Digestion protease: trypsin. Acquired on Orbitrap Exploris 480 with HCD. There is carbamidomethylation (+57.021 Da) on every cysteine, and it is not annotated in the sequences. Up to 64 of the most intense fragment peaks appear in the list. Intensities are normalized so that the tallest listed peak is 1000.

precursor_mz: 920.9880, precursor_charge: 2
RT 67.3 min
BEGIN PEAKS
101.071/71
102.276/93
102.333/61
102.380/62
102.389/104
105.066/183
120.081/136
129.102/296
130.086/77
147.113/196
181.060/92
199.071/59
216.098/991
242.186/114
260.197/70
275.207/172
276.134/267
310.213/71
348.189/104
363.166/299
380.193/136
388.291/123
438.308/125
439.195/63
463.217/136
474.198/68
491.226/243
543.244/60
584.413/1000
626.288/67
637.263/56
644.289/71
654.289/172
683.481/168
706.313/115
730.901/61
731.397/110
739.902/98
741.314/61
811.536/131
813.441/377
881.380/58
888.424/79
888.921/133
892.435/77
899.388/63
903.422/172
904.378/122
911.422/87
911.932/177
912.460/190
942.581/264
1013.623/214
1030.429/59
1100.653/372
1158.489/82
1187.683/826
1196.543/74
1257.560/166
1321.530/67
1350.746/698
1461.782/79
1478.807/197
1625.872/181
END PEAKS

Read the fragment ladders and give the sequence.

Precursor m/z 920.9880 at 2+ works out to 1839.961 Da neutral mass.

y series, reading in from the C-terminus, initial value water plus a proton (19.018):
y1 147.113: +128.095 = K
y2 275.207: +128.094 = K
y3 388.291: +113.084 = L/I
y5 584.413: +196.122 = possibly P + V
y6 683.481: +99.068 = V
y7 811.536: +128.055 = Q
y8 942.581: +131.045 = M
y9 1013.623: +71.042 = A
y10 1100.653: +87.030 = S
y11 1187.683: +87.030 = S
y12 1350.746: +163.063 = Y
y13 1478.807: +128.061 = Q
y14 1625.872: +147.065 = F
Last y ion to MH+: 215.10 = possibly N + T, or Q + S

b ladder as read from the N-terminus, with a proton (1.007) as the base:
b2 216.098: +215.091 = possibly N + T, or Q + S
b3 363.166: +147.068 = F
b4 491.226: +128.060 = Q
b5 654.289: +163.063 = Y
b6 741.314: +87.025 = S
b8 899.388: +158.074 = possibly A + S, or G + T
b9 1030.429: +131.041 = M
b10 1158.489: +128.060 = Q
b11 1257.560: +99.071 = V

Result: <gap 215.091>FQYSSAMQV<gap 196.122>LKK, incomplete where a mass is shown. Read L as L or I.

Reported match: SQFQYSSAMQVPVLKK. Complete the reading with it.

The gap of 215.091 is SQ, calculated 215.091.
The gap of 196.122 is PV, calculated 196.121.
The peptide's calculated mass is 1839.955 Da.

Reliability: very high
Annotated peaks: 584.413 y5 | 216.098 b2 | 1187.683 y11 | 1350.746 y12 | 813.441 y14(2+) | 1100.653 y10 | 363.166 b3 | 129.102 y1-H2O | 276.134 internal QF | 942.581 y8 | 491.226 b4 | 1013.623 y9 | 1478.807 y13 | 147.113 y1 | 1625.872 y14 | 654.289 b5 | 275.207 y2 | 683.481 y6 | 1257.560 b11 | 120.081 immonium F | 811.536 y7 | 438.308 internal PVLK | 388.291 y3 | 242.186 internal LK | 731.397 y13-NH3(2+) | 739.902 y13(2+) | 1158.489 b10 | 1461.782 y13-NH3 | 130.086 y1-NH3 | 101.071 immonium Q | 310.213 internal PVL | 474.198 b4-NH3 | 899.388 b8 | 439.195 internal FQY | 730.901 y13-H2O(2+) | 741.314 b6 | 1030.429 b9 | 199.071 b2-NH3 | 881.380 b8-H2O | 637.263 b5-NH3